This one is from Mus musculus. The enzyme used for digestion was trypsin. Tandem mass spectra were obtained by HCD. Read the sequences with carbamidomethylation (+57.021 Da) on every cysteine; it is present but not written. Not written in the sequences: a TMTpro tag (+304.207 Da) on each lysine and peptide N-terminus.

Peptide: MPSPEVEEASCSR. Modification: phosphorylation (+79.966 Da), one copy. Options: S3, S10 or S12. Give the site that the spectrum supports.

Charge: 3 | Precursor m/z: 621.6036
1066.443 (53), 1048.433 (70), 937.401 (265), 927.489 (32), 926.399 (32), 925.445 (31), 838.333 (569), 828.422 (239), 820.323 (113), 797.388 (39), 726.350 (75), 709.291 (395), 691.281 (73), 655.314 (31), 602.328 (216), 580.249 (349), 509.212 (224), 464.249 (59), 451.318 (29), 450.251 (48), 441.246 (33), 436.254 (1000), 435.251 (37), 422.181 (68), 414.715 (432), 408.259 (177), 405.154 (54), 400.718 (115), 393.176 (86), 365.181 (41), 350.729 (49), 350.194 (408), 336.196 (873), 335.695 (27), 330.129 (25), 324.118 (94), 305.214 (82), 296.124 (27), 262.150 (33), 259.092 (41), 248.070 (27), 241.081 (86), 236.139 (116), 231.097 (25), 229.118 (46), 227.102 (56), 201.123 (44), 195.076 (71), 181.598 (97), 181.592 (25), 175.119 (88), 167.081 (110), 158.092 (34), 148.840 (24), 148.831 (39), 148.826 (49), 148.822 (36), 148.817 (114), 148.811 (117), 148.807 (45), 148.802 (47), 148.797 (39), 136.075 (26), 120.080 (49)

S3 is the site: MPS[Phospho]PEVEEASCSR. Checked against y5 at 580.249, y6 at 709.291 and y7 at 838.333: S3 fits, no fit for S10. On the basis of y5 at 580.249, y6 at 709.291 and y7 at 838.333, the site that fits is S3, not S12.

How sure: almost certain, 99%
Identified fragments:
| m/z | ion |
|---|---|
| 436.254 | b1 |
| 838.333 | y7 |
| 709.291 | y6 |
| 580.249 | y5 |
| 937.401 | y8 |
| 828.422 | b5-H3PO4 |
| 509.212 | y4 |
| 602.328 | b3-H3PO4 |
| 408.259 | a1 |
| 820.323 | y7-H2O |
| 175.119 | y1 |
| 241.081 | int EE-H2O |
| 305.214 | whole tag |
| 691.281 | y6-H2O |
| 1048.433 | y9-H2O |
| 422.181 | y3 |
| 227.102 | int PE |
| 405.154 | y3-NH3 |
| 1066.443 | y9 |
| 229.118 | int EV |
| 201.123 | int EV-CO |
| 259.092 | int EE |
| 158.092 | y1-NH3 |
| 262.150 | y2 |
| 927.489 | b6-H3PO4 |
| 926.399 | b5 |
| 248.070 | int SC |
| 231.097 | int EE-CO |
| 330.129 | int EEA |